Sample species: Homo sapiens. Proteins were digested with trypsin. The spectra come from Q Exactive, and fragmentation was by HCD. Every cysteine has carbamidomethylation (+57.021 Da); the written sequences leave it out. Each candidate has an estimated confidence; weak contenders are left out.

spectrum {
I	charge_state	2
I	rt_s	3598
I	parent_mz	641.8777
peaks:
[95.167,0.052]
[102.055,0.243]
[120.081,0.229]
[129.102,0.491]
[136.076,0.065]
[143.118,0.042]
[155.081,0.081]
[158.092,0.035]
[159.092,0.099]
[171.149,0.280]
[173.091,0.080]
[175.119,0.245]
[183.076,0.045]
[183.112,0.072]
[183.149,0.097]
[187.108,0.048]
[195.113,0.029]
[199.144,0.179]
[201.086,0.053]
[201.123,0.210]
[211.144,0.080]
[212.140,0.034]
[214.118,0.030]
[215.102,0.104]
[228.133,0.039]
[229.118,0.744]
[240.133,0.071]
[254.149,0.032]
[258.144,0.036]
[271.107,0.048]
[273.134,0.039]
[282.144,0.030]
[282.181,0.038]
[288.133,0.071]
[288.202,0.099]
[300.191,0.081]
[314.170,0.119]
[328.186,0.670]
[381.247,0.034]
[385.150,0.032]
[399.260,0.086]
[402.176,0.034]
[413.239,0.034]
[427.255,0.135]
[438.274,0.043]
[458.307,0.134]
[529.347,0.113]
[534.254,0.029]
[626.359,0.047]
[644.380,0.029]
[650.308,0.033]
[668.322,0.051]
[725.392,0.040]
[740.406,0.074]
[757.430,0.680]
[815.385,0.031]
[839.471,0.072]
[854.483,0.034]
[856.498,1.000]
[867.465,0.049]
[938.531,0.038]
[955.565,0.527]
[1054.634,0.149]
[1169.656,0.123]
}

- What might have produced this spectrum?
  1. IDVVVNNAGILR	very strong

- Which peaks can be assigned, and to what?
  158.092 (y1-NH3+), 171.149 (int. VV-CO), 175.119 (y1+), 187.108 (int. DV-CO), 199.144 (int. VV), 201.123 (a2+), 214.118 (int. VN), 215.102 (int. DV), 229.118 (b2+), 288.202 (y2+), 300.191 (a3+), 314.170 (int. DVV), 328.186 (b3+), 399.260 (a4+), 413.239 (int. DVVV), 427.255 (b4+), 458.307 (y4+), 529.347 (y5+), 626.359 (y6-NH3+), 740.406 (y7-NH3+), 757.430 (y7+), 839.471 (y8-NH3+), 856.498 (y8+), 938.531 (y9-NH3+), 955.565 (y9+), 1054.634 (y10+), 1169.656 (y11+)

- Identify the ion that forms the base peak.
  Ion y8+ is the peak at m/z 856.498: the last 8 residues (VNNAGILR), charge 1+.

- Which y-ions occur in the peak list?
  y1, y2, y4, y5, y7, y8, y9, y10 and y11.

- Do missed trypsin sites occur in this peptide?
  None were missed.